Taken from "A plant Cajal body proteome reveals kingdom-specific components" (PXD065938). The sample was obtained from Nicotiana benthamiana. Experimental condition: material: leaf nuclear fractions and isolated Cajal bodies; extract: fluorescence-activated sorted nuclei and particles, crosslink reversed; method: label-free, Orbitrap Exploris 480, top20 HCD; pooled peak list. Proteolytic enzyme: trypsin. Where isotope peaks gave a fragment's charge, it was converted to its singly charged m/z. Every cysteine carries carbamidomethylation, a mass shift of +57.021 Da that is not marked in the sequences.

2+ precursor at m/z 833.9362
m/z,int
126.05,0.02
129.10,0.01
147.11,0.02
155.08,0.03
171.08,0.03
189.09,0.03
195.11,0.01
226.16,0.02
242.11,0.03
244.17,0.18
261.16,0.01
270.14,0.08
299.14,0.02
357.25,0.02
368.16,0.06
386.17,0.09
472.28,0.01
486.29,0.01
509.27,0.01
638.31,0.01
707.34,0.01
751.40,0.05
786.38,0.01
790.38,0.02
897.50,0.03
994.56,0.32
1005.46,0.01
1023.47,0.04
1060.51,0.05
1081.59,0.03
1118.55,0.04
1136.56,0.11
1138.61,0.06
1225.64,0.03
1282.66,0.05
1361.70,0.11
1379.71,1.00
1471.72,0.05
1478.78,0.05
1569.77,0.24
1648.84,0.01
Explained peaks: 147.11 is y1; 244.17 is y2; 357.25 is y3; 486.29 is y4; 897.50 is y8; 994.56 is y9; 1081.59 is y10; 1138.61 is y11; 1225.64 is y12; 1282.66 is y13; 1379.71 is y14; 1478.78 is y15; 189.09 is b2; 129.10 is y1-H2O; 226.16 is y2-H2O; 1361.70 is y14-H2O; 171.08 is b2-H2O; 270.14 is b3-H2O; 155.08 is internal PG; 195.11 is internal PP; 242.11 is internal PGS; 299.14 is internal PNS; 386.17 is internal PGSGS; 509.27 is internal PPNSL; 638.31 is internal PPNSLE
Top candidate: STVPGSGSPPNSLEIPK [almost certain, 99%]
Mods: none
Chemical formula: C72H119N19O26
Theoretical neutral mass: 1665.8574 Da
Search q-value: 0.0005
Neutral mass: 1665.858 Da